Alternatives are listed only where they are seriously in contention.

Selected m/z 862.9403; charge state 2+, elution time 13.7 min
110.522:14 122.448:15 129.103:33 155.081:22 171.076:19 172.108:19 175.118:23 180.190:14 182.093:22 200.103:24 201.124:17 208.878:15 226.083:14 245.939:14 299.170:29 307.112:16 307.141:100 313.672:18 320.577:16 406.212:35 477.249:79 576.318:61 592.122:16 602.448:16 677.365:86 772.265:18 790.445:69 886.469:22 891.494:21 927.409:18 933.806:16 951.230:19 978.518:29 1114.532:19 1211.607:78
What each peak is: 129.103 (y1-H2O); 201.124 (int TV); 307.141 (y2); 406.212 (y3); 477.249 (y4); 576.318 (y5); 677.365 (y6); 790.445 (y7); 891.494 (y8); 978.518 (y9)
ID: M[+15.9949]PSRTGTSTLTVAVC[+57.0215]K (confidence 99%)
PTMs: oxidation on M1 and carbamidomethylation on C15 | Chemical formula: C70H125N21O25S2 | Mass error: +3.7 ppm | Bond coverage: 8 of 15 | Neutral mass: 1723.866 Da

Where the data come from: In terms of species, the sample is from Homo sapiens. Conditions of this sample: strain: HUVEC (primary human umbilical vein endothelial cells); material: endothelial cells; extract: cytoplasmic protein fraction; treatment: untreated control; method: Q Exactive, data-dependent acquisition, label-free. The experiment used HCD for fragmentation.